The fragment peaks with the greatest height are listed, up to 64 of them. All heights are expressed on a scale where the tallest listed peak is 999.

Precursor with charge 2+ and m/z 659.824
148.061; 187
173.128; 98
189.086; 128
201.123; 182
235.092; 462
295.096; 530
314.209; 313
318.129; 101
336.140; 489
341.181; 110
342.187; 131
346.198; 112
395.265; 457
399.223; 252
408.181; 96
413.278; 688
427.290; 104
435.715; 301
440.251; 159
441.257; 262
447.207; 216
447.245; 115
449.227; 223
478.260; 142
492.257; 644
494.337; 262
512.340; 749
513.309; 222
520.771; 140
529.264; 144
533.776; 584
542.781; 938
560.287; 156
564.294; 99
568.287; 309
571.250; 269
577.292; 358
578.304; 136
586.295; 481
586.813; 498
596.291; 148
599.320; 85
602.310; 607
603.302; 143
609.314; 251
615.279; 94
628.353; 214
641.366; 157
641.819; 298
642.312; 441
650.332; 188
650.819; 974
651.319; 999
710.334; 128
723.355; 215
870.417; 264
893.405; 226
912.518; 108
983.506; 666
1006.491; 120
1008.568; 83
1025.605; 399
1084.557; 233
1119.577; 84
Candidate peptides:
1. DSRHLNFLTSE (prob. 0.99)
Mods: none; Elemental formula: C56H87N17O20; Calculated monoisotopic mass: 1317.6313 Da; Cleavages seen: 7 of 10; Neutral mass: 1317.633 Da; Order not shown by the fragments: S2-L5
Fragment matches:
148.061; 187 "y1"
173.128; 98 "?"
189.086; 128 "int. TS"
201.123; 182 "?"
235.092; 462 "y2"
295.096; 530 "?"
314.209; 313 "?"
318.129; 101 "y3-H2O"
336.140; 489 "y3"
341.181; 110 "?"
342.187; 131 "?"
346.198; 112 "?"
395.265; 457 "?"
399.223; 252 "?"
408.181; 96 "?"
413.278; 688 "?"
427.290; 104 "?"
435.715; 301 "b7²⁺"
440.251; 159 "?"
441.257; 262 "?"
447.207; 216 "?"
447.245; 115 "?"
449.227; 223 "y4"
478.260; 142 "?"
492.257; 644 "b8²⁺"
494.337; 262 "?"
512.340; 749 "?"
513.309; 222 "?"
520.771; 140 "?"
529.264; 144 "?"
533.776; 584 "b9-H2O²⁺"
542.781; 938 "b9²⁺"
560.287; 156 "?"
564.294; 99 "?"
568.287; 309 "?"
571.250; 269 "?"
577.292; 358 "b10-H2O²⁺"
578.304; 136 "?"
586.295; 481 "b10²⁺"
586.813; 498 "?"
596.291; 148 "y5"
599.320; 85 "?"
602.310; 607 "y10²⁺"
603.302; 143 "?"
609.314; 251 "b5"
615.279; 94 "?"
628.353; 214 "?"
641.366; 157 "?"
641.819; 298 "?"
642.312; 441 "?"
650.332; 188 "?"
650.819; 974 "precursor-H2O²⁺"
651.319; 999 "precursor-NH3²⁺"
710.334; 128 "y6"
723.355; 215 "b6"
870.417; 264 "b7"
893.405; 226 "?"
912.518; 108 "?"
983.506; 666 "b8"
1006.491; 120 "?"
1008.568; 83 "?"
1025.605; 399 "?"
1084.557; 233 "b9"
1119.577; 84 "?"

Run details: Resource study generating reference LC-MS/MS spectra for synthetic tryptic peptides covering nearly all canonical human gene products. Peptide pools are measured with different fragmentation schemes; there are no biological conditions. Sample details: run type: standard. Ion dissociation was performed by HCD. No biological sample was used; the peptides were synthesised.